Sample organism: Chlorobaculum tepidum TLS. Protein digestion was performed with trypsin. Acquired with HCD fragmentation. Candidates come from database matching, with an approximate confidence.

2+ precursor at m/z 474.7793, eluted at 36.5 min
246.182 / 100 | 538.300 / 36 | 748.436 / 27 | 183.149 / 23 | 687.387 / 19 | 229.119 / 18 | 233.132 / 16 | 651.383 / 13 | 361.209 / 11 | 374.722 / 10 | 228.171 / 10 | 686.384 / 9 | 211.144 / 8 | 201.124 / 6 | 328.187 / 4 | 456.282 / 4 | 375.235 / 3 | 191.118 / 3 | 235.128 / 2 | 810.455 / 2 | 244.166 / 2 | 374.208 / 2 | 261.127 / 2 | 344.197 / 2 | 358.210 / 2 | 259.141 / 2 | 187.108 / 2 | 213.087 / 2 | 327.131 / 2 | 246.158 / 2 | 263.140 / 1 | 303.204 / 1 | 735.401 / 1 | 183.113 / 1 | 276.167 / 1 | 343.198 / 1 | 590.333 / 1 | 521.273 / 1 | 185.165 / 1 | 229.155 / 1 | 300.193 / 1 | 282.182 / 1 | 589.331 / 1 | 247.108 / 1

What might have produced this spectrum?
SIPIYVTR (99%)

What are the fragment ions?
* 183.11 = b2-H2O
* 201.12 = b2
* 259.14 = y2-NH3
* 276.17 = y2
* 358.21 = y3-NH3
* 374.21 = PIY internal
* 374.72 = y6²⁺
* 375.24 = y3
* 521.27 = y4-NH3
* 538.30 = y4
* 651.38 = y5
* 748.44 = y6

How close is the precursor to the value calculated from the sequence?
The calculated m/z comes out at 474.7793, for an error of 0.0 ppm.